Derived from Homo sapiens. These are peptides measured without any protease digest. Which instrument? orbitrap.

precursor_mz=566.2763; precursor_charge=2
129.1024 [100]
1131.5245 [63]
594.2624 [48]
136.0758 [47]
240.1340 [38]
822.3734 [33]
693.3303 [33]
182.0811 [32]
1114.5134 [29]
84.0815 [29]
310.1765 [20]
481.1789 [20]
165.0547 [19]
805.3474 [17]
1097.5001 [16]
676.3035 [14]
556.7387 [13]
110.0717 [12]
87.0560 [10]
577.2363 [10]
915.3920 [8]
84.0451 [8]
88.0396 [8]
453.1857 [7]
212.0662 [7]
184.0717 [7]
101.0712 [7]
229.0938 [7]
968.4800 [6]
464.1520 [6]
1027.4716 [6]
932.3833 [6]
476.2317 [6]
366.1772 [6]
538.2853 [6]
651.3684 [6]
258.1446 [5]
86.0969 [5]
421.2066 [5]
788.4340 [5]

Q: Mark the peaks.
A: y1 +Y = 182.0811, y2 +K = 310.1765, y4 +VE = 538.2853, y5 +L = 651.3684, y6 +H = 788.4340, b2 +NN = 229.0938, b4 +DH = 481.1789, b5 +L = 594.2624, b6 +V = 693.3303, b7 +E = 822.3734, y3-H2O = 421.2066, b2-NH3 = 212.0662, b4-NH3 = 464.1520, b5-NH3 = 577.2363, b6-NH3 = 676.3035, b7-NH3 = 805.3474, a1 = 87.0560, a4 = 453.1857, internal EK-H2O = 240.1340, internal EK = 258.1446, internal DHL = 366.1772, immonium E-H2O = 84.0451, immonium K-NH3 = 84.0815, immonium L/I = 86.0969, immonium D = 88.0396, immonium H = 110.0717, immonium Y = 136.0758

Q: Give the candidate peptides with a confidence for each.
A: NNDHLVEKY [0.99]

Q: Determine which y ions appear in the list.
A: y1, y2, y4, y5 and y6.